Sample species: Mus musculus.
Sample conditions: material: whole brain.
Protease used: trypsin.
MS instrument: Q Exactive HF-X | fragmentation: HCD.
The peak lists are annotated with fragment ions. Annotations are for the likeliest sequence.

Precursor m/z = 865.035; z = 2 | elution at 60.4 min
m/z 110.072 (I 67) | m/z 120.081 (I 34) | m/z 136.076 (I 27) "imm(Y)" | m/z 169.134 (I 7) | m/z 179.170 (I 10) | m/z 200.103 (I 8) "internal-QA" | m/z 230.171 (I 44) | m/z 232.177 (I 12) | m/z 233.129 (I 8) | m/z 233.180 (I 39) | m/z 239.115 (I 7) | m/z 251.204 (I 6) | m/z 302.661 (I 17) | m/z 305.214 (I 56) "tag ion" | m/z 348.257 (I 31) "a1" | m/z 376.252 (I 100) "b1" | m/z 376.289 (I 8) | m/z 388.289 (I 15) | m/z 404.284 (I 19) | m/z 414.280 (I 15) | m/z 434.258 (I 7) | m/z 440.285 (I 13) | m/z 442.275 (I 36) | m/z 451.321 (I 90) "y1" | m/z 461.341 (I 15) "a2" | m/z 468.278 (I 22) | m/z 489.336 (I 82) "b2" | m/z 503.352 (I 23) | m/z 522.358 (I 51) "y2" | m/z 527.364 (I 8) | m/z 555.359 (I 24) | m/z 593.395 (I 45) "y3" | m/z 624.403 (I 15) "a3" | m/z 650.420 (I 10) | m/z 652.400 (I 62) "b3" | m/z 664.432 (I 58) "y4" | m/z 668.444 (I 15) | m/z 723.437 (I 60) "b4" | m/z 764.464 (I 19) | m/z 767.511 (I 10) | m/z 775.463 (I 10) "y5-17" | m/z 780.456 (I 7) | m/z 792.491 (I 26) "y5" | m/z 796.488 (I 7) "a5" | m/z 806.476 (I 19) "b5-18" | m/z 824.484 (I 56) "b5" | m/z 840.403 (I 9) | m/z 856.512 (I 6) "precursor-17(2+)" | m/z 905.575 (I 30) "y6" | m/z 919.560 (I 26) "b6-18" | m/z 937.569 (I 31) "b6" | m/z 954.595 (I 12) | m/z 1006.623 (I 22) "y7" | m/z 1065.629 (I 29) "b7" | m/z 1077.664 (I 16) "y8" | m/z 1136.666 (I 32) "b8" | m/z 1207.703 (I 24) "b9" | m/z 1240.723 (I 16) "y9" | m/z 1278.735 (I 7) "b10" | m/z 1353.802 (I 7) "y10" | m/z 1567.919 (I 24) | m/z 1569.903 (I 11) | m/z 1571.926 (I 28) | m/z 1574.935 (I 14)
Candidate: (+304.21)-ALYATLQAAAK(+304.21)
Probability: 0.99
Matched intensity: 64%
Protein match: PNMA family member 8B (Pnma8b, G3X9N3)
Residues: 217-227
Taxon: Mus musculus
Precursor neutral mass: 1728.055 Da
Stretches of unproven order: none